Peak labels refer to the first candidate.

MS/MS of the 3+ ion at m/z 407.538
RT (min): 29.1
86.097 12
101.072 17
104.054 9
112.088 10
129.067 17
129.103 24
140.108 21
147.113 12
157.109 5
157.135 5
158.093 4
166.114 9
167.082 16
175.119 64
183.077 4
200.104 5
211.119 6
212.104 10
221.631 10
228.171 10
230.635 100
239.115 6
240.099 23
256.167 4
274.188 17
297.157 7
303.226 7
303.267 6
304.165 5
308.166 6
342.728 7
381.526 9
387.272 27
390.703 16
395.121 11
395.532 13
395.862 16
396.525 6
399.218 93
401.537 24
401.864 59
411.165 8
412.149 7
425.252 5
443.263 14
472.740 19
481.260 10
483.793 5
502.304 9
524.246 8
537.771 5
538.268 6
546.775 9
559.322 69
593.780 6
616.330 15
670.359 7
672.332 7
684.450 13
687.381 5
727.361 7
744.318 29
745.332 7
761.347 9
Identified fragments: 175.119: y1 +R | 166.114: y2²⁺ +R | 230.635: y3²⁺ +E | 481.260: y7²⁺ | 546.775: y8²⁺ +M | 761.347: b6 | 157.109: y1-H2O | 158.093: y1-NH3 | 221.631: y3-H2O²⁺ | 472.740: y7-NH3²⁺ | 537.771: y8-H2O²⁺ | 538.268: y8-NH3²⁺ | 744.318: b6-NH3 | 101.072: a1 | 401.537: precursor-H2O³⁺ | 401.864: precursor-NH3³⁺ | 104.054: immonium M | 112.088: immonium R-NH3
Peptide candidates:
1. QMMVRDERR (95%)
Molecular formula: C47H85N19O15S2
Explained intensity: 39%
Bonds covered: 5 of 8
Organism: Homo sapiens
Precursor neutral mass: 1219.592 Da
Stretches of unproven order: M3-D6

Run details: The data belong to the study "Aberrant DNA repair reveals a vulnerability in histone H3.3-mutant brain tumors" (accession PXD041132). The analysed material came from Homo sapiens. Conditions of this sample: strain: U2OS; material: cells (histone gel bands from total extract). The proteins had been digested by trypsin. How were the spectra acquired? On Q Exactive HF, using HCD.